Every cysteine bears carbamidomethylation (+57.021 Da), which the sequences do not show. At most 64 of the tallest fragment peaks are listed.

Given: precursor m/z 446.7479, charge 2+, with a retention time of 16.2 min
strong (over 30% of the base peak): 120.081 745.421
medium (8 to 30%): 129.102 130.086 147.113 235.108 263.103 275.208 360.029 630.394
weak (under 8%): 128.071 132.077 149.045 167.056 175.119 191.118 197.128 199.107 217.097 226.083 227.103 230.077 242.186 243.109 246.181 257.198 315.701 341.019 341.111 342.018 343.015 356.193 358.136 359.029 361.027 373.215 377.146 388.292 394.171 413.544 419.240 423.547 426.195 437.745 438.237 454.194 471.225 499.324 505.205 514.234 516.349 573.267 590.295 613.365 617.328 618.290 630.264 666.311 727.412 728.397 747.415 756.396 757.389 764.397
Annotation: 120.08 imm F; 129.10 y1-H2O+; 130.09 y1-NH3+; 147.11 y1+; 230.08 int. DN; 235.11 a2+; 242.19 int. LK; 243.11 int. NQ; 257.20 y2-H2O+; 263.10 b2+; 275.21 y2+; 315.70 y5++; 356.19 int. NQL; 358.14 int. DNQ; 373.22 y6++; 377.15 b3+; 388.29 y3+; 437.75 prec-H2O++; 438.24 prec-NH3++; 499.32 y4-NH3+; 505.21 b4+; 516.35 y4+; 590.30 a5+; 613.37 y5-NH3+; 618.29 b5+; 630.39 y5+; 727.41 y6-H2O+; 728.40 y6-NH3+; 745.42 y6+
Candidates:
#1 FDNQLKK: 99%
Mods: none; Elemental formula: C40H65N11O12; Calculated mass: 891.4814 Da; Precursor error: -0.2 ppm; Explained intensity: 77%; Backbone bonds with an ion: 6 of 6; Source protein: Apolipoprotein M (A0A8P4K9X0); Protein positions: 134-140; Taxon: Dicentrarchus labrax; Measured neutral mass: 891.481 Da; Order taken from the database: none

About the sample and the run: The sample comes from Dicentrarchus labrax. Serum proteins run briefly into SDS-PAGE, excised as a single band, trypsin digested; peptides separated by reverse-phase nanoLC (Vanquish Neo) and analysed label-free on an Orbitrap Exploris 480. Experimental condition: material: blood serum. Cleavage enzyme: trypsin. Recorded on Orbitrap Exploris 480.